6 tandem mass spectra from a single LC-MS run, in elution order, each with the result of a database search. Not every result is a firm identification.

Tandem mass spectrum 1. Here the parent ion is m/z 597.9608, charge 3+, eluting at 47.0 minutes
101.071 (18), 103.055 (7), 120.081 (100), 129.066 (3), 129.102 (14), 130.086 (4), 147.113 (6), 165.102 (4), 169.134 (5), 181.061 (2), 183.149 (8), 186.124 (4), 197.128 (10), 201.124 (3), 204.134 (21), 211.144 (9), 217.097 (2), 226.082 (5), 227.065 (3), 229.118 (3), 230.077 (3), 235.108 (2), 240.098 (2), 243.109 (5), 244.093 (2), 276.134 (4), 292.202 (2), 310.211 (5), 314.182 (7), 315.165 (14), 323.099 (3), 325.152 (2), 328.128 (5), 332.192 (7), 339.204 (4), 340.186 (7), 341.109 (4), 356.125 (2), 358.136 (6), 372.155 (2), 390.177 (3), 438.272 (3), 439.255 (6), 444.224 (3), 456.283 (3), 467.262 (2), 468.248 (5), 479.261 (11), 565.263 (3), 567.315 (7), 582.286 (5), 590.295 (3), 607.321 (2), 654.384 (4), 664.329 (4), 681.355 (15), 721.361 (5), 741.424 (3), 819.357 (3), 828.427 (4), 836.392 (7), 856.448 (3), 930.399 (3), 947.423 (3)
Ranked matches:
1) VPLQ(deam)QNFQDNQFQGK - 0.60
2) VPLQQ(deam)NFQDNQFQGK - 0.25
3) VPLQQN(deam)FQDNQFQGK - 0.15
Too few site-determining ions to place the modification firmly.
Annotation (best match):
* 147.113 = y1 +K
* 204.134 = y2 +G
* 332.192 = y3 +Q
* 479.261 = y4 +F
* 607.321 = y5 +Q
* 721.361 = y6 +N
* 836.392 = y7 +D
* 197.128 = b2 +VP
* 310.211 = b3 +L
* 439.255 = b4 +Q(deam)
* 567.315 = b5 +Q
* 681.355 = b6 +N
* 828.427 = b7 +F
* 129.102 = y1-18
* 130.086 = y1-17
* 186.124 = y2-18
* 314.182 = y3-18
* 315.165 = y3-17
* 590.295 = y5-17
* 819.357 = y7-17
* 947.423 = y8-17
* 292.202 = b3-18
* 664.329 = b6-17
* 169.134 = a2
* 183.149 = int. PL-28
* 211.144 = int. PL
* 230.077 = int. DN
* 243.109 = int. QN
* 244.093 = int. QD
* 276.134 = int. FQ
* 340.186 = int. PLQ(deam)
* 358.136 = int. QDN
* 390.177 = int. QNF
* 468.248 = int. PLQ(deam)Q
* 582.286 = int. PLQ(deam)QN
* 101.071 = Q immonium
* 120.081 = F immonium

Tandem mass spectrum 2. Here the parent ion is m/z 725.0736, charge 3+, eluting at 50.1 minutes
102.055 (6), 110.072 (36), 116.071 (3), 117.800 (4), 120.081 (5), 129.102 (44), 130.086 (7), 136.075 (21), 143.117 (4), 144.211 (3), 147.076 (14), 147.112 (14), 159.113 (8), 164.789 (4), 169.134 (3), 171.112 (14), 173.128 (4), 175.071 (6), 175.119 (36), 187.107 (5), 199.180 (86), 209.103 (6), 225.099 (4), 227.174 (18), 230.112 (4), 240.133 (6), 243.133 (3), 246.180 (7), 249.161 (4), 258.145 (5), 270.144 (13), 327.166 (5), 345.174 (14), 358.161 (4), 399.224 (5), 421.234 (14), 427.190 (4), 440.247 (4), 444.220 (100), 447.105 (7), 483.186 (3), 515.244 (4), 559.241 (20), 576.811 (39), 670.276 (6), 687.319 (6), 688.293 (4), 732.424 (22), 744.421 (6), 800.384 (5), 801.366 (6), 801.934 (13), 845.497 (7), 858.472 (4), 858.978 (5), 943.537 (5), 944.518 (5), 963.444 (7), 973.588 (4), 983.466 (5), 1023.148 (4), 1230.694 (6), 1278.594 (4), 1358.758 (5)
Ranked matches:
1) SSIGLIN(deam)EKAADKLGSTQIVK - 0.99
Annotation:
* 147.112 = y1 +K
* 246.180 = y2 +V
* 732.424 = y7
* 845.497 = y8 +L
* 973.588 = y9 +K
* 1230.694 = y12 +AAD
* 744.421 = y14(2+) +EK
* 801.934 = y15(2+) +N(deam)
* 858.472 = y16(2+) +I
* 943.537 = y18(2+) +GL
* 175.071 = b2 +SS
* 345.174 = b4 +IG
* 129.102 = y1-18
* 130.086 = y1-17
* 270.144 = b3-18
* 327.166 = b4-18
* 440.247 = b5-18
* 147.076 = a2
* 102.055 = E immonium
* 858.978 = y16(2+) M+1

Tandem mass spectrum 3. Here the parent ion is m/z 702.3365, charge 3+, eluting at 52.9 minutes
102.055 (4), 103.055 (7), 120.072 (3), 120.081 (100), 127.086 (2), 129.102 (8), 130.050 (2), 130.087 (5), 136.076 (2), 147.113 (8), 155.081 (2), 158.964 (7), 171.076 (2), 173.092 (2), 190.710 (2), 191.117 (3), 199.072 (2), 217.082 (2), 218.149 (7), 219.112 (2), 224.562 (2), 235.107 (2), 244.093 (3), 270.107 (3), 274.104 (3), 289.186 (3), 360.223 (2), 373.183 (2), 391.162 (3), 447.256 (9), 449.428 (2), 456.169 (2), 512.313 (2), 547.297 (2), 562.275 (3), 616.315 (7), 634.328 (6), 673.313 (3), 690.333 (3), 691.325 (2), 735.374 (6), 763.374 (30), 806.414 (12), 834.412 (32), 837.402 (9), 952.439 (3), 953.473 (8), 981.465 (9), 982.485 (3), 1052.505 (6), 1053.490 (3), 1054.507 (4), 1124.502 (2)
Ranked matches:
1) (cam)-RLYGSEAFATDFQDSAAAK - 0.70
Annotation:
* 147.113 = y1 +K
* 218.149 = y2 +A
* 289.186 = y3 +A
* 360.223 = y4 +A
* 447.256 = y5 +S
* 562.275 = y6 +D
* 690.333 = y7 +Q
* 837.402 = y8 +F
* 952.439 = y9 +D
* 1053.490 = y10 +T
* 1124.502 = y11 +A
* 547.297 = b4
* 634.328 = b5 +S
* 763.374 = b6 +E
* 834.412 = b7 +A
* 981.465 = b8 +F
* 1052.505 = b9 +A
* 129.102 = y1-18
* 130.087 = y1-17
* 673.313 = y7-17
* 616.315 = b5-18
* 373.183 = b6-18(2+)
* 735.374 = a6
* 806.414 = a7
* 155.081 = int. AT-18
* 173.092 = int. AT
* 191.117 = int. AF-28
* 199.072 = int. SE-18
* 217.082 = int. SE
* 219.112 = int. AF
* 244.093 = int. QD
* 274.104 = int. GSE
* 391.162 = int. DFQ
* 102.055 = E immonium
* 120.081 = F immonium
* 136.076 = Y immonium

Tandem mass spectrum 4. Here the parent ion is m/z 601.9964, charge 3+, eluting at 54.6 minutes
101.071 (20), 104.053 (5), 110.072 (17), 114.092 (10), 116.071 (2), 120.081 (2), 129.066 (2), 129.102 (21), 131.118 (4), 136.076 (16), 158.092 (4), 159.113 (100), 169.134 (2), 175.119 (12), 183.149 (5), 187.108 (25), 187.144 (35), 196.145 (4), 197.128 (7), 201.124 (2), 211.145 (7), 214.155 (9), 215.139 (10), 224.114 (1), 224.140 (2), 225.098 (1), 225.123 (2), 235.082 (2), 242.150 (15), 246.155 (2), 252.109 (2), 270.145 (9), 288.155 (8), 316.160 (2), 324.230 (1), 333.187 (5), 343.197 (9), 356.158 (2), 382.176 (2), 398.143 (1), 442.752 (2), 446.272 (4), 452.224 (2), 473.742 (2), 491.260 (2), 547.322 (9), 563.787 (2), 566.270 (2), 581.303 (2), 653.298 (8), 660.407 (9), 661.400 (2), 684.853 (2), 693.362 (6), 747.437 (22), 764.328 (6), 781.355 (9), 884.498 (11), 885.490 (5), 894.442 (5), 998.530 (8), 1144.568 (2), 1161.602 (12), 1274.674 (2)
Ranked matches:
1) SVTLQIYNHSLTLSAR via the M+1 peak - 0.98
Annotation:
* 175.119 = y1 +R
* 246.155 = y2 +A
* 333.187 = y3 +S
* 446.272 = y4 +L
* 547.322 = y5 +T
* 660.407 = y6 +L
* 747.437 = y7 +S
* 884.498 = y8 +H
* 442.752 = y8(2+)
* 998.530 = y9 +N
* 1161.602 = y10 +Y
* 581.303 = y10(2+)
* 1274.674 = y11 +I
* 187.108 = b2 +SV
* 288.155 = b3 +T
* 158.092 = y1-17
* 316.160 = y3-17
* 491.260 = y9-17(2+)
* 1144.568 = y10-17
* 693.362 = y12-17(2+)
* 270.145 = b3-18
* 563.787 = b10-17(2+)
* 159.113 = a2
* 187.144 = int. TL-28
* 197.128 = int. TL-18
* 201.124 = int. VT
* 214.155 = int. LQ-28
* 215.139 = int. TL
* 224.114 = int. NH-28
* 225.098 = int. HS
* 242.150 = int. LQ
* 252.109 = int. NH
* 343.197 = int. TLQ
* 452.224 = int. NHSL
* 101.071 = Q immonium
* 110.072 = H immonium
* 136.076 = Y immonium

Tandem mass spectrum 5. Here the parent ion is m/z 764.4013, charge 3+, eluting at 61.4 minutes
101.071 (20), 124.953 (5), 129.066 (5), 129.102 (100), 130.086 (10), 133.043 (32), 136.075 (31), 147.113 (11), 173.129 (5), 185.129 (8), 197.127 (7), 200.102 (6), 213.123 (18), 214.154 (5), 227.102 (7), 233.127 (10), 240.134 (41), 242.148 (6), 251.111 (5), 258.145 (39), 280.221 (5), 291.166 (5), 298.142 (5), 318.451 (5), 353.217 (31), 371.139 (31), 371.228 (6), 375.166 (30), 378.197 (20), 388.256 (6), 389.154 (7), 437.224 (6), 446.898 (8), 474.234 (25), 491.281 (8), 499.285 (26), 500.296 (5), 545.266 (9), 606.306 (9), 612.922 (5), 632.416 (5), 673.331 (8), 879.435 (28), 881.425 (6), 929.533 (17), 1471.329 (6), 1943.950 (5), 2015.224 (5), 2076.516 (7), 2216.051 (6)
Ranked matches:
1) (cam)-VTLQPYNVAQLQSSVDLSGSK - 0.40
Annotation:
* 147.113 = y1 +K
* 291.166 = y3 +GS
* 378.197 = y4 +S
* 491.281 = y5 +L
* 606.306 = y6 +D
* 879.435 = y9 +SSV
* 258.145 = b2 +(cam)-VT
* 371.228 = b3 +L
* 499.285 = b4 +Q
* 130.086 = y1-17
* 240.134 = b2-18
* 353.217 = b3-18
* 129.102 = a1
* 200.102 = int. AQ
* 214.154 = int. LQ-28
* 242.148 = int. LQ
* 375.166 = int. PYN
* 474.234 = int. PYNV
* 673.331 = int. PYNVAQ
* 101.071 = Q immonium
* 136.075 = Y immonium

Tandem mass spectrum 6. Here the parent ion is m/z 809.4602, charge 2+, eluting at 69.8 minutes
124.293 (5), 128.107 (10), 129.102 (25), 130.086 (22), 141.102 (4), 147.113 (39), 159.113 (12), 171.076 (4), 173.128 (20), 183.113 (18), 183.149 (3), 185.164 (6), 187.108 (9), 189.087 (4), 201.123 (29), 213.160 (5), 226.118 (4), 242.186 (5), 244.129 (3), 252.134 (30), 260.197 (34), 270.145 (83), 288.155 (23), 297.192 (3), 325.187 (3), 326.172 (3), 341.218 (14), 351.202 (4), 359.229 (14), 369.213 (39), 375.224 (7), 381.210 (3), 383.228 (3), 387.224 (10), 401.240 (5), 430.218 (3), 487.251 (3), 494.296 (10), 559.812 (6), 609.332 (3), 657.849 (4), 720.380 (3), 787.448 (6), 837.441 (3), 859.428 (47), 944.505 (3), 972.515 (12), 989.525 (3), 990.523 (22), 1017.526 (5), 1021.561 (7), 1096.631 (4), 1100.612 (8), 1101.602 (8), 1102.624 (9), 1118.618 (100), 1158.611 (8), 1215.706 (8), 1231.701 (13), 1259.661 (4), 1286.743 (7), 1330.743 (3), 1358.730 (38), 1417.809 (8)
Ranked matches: unassigned

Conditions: Sample source (organism): Homo sapiens. Secretome of well-differentiated pediatric bronchial epithelial cultures was profiled after hRSV infection or mock infection. Apical and basolateral secretions were collected at 96 hours post-infection from cultures of three donors and compared by label-free proteomics. Digestion: trypsin. Data were collected with HCD fragmentation on Q Exactive.